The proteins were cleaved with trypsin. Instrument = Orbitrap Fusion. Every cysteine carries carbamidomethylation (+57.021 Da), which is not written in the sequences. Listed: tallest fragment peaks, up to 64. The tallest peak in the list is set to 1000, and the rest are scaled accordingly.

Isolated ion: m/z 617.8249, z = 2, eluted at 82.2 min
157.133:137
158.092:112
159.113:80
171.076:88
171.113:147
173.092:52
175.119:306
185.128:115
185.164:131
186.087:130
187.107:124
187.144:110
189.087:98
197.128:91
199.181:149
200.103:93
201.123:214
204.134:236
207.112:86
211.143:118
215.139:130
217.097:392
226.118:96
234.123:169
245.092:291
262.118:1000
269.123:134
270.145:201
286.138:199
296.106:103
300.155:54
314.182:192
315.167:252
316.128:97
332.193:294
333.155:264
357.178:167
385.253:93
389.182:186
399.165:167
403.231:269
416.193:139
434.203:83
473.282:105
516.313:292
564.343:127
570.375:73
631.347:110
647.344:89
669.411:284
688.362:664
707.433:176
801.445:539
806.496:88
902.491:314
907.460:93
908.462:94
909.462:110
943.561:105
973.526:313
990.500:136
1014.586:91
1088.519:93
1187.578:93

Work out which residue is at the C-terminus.
Lysine, i.e. K.

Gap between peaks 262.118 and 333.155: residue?
Spacing 71.037 -> alanine (A), residue mass 71.037.

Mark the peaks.
m/z 204.13: y2
m/z 332.19: y3
m/z 403.23: y4
m/z 516.31: y5
m/z 688.36: y7
m/z 801.45: y8
m/z 902.49: y9
m/z 973.53: y10
m/z 262.12: b2
m/z 333.16: b3
m/z 434.20: b4
m/z 187.11: y2-NH3
m/z 314.18: y3-H2O
m/z 315.17: y3-NH3
m/z 245.09: b2-NH3
m/z 316.13: b3-NH3
m/z 416.19: b4-H2O
m/z 234.12: a2
m/z 157.13: internal LA-CO
m/z 158.09: internal NA-CO
m/z 171.11: internal LG
m/z 173.09: internal AT
m/z 185.13: internal LA
m/z 186.09: internal NA
m/z 187.14: internal TL-CO
m/z 197.13: internal TL-H2O
m/z 200.10: internal AQ
m/z 215.14: internal TL
m/z 286.14: internal LGD
m/z 300.16: internal DLA
m/z 357.18: internal GDLA

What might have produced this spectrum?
{"FNATLGDLAQGK": "99%"}